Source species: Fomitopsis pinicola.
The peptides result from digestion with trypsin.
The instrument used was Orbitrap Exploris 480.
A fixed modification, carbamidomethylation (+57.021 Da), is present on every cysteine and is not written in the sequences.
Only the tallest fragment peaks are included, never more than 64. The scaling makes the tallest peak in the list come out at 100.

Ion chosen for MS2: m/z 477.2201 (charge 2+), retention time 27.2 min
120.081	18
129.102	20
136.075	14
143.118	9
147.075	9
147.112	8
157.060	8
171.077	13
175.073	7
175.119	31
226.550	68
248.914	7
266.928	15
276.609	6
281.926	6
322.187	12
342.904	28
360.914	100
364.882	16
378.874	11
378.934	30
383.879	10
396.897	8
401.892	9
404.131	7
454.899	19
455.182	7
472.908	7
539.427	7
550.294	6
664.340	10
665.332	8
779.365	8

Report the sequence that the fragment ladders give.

The neutral mass calculated from the precursor m/z 477.2201 and charge 2+ is 952.426 Da.

y ladder as read from the C-terminus, with water plus a proton (19.018) as the base:
y1 175.119: +156.101 = R
y2 322.187: +147.068 = F
y4 550.294: +228.107 = tentatively D + L/I, or E + V, or M + P, order unknown
y5 664.340: +114.046 = N
y6 779.365: +115.025 = D
From the last y ion up to MH+: 174.07 = a mass that would fit S + S

These steps get as far as [174.07]DN[228.107]FR, leaving the gaps open.

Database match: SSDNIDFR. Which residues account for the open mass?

SS weighs 174.064, for the gap of 174.07.
ID weighs 228.111, for the gap of 228.107.
The peptide's calculated mass is 952.425 Da.

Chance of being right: 99%
Assignments: 120.081 -> Imm-F, 147.075 -> a2, 157.060 -> b2-H2O, 175.073 -> b2, 175.119 -> y1, 322.187 -> y2, 550.294 -> y4, 664.340 -> y5, 779.365 -> y6